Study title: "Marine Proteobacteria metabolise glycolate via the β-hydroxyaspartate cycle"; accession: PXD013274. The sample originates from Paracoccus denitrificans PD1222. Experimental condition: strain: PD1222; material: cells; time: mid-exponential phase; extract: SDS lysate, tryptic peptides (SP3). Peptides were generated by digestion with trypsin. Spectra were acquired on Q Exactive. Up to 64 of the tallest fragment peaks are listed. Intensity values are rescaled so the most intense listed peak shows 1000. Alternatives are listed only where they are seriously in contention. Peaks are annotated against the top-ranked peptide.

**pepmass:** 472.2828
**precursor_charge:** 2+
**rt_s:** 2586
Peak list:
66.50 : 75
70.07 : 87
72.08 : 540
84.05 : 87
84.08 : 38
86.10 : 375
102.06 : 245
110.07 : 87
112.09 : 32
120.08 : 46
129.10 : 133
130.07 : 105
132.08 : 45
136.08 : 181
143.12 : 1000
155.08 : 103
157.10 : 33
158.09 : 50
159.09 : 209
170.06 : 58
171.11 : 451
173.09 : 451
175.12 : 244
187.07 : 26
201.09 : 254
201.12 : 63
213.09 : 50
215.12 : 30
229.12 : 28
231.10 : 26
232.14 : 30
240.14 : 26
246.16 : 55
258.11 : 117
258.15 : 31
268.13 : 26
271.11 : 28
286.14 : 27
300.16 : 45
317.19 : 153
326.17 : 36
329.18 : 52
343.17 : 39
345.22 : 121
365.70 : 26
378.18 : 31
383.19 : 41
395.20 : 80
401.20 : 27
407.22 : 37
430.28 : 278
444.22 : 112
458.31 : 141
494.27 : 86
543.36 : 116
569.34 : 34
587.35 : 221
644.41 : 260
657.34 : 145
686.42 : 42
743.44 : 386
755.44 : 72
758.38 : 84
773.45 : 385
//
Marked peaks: 72.08 imm V | 84.05 imm E-H2O | 86.10 imm L/I | 102.06 imm E | 112.09 imm R-NH3 | 143.12 a2 | 158.09 y1-NH3 | 171.11 b2 | 175.12 y1 | 201.12 internal-VE-CO | 213.09 internal-ET-H2O | 229.12 internal-VE | 231.10 internal-ET | 246.16 y2 | 300.16 b3 | 317.19 y3 | 383.19 b4-H2O | 401.20 b4 | 430.28 y4 | 543.36 y5 | 644.41 y6 | 755.44 y7-H2O | 773.45 y7
Best hit: AVETILAAR
Estimated probability: 99%
PTMs: none; Cleavages seen: 7 of 8; From protein: KpsF/GutQ family protein (Pden_2608, A1B5A1); Location: 33-41; Taxon: Paracoccus denitrificans; Observed mass: 942.551 Da